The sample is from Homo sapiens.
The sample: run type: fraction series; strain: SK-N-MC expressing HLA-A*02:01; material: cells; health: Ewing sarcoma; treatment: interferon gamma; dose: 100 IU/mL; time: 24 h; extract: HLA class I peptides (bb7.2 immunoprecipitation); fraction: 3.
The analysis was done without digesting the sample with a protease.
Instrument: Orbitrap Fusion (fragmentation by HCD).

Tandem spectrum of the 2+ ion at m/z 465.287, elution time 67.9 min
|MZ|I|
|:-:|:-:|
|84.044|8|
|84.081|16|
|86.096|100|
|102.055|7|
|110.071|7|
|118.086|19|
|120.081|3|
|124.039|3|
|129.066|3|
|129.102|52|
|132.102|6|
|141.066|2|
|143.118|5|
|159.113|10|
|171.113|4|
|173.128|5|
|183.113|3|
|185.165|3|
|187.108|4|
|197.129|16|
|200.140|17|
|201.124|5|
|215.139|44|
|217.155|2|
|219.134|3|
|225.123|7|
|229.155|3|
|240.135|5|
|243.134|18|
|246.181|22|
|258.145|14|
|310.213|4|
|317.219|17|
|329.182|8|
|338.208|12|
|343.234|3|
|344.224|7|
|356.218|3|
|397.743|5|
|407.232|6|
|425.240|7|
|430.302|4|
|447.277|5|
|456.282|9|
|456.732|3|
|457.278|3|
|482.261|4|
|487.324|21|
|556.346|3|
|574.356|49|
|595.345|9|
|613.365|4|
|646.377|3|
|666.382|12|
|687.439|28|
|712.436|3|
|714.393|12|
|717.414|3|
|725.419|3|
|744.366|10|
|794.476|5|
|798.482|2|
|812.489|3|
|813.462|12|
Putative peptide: ELLSGLAKV (99%)
Calculated mass: 928.5593 Da | Cleavages seen: 7 of 8 | From protein: Ral GTPase-activating protein subunit beta (RALGAPB, Q86X10) | Position in protein: 786-794 | Neutral mass: 928.559 Da | Order not shown by the fragments: E1-L2
Fragment annotation:
immonium E-18 84.044
immonium K-17 84.081
immonium L/I 86.096
a1 102.055
y1 118.086
GL-28 internal 143.118
GL internal 171.113
LS-28 internal 173.128
LS-18 internal 183.113
AK internal 200.140
LS internal 201.124
a2 215.139
b2-18 225.123
y2-17 229.155
LSG-18 internal 240.135
b2 243.134
y2 246.181
LSG internal 258.145
y3 317.219
SGLA internal 329.182
b3-18 338.208
y7^2 344.224
b3 356.218
b8-18^2 397.743
b4-18 425.240
y4 430.302
precursor-18^2 456.282
b5-18 482.261
y5 487.324
y6-18 556.346
y6 574.356
b6-18 595.345
b7-18 666.382
y7 687.439
b8-18 794.476
b8 812.489